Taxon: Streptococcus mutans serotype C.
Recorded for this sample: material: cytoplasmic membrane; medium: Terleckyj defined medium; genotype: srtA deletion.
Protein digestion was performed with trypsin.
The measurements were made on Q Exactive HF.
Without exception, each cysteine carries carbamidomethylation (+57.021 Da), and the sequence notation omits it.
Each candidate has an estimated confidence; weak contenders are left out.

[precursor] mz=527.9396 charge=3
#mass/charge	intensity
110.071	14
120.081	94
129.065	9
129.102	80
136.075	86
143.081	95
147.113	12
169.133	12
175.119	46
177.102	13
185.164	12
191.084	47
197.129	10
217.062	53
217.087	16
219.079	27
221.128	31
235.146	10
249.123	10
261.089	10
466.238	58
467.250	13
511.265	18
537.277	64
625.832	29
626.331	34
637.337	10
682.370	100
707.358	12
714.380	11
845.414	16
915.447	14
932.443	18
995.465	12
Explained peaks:
175.119	y(1)
466.238	y(4)
537.277	y(5)
995.465	y(9)
625.832	y(11)++
682.370	y(12)++
219.079	b(2)
845.414	b(7)
932.443	b(8)
191.084	a(2)
129.065	internal AG
120.081	immonium F
626.331	y(11)++ isotope
Proposed sequence: SMIVREESLAGFSR (99%)
Error: -0.7 ppm
Cleavages seen: 8 of 13
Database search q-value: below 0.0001
Species: Streptococcus mutans
Precursor neutral mass: 1580.797 Da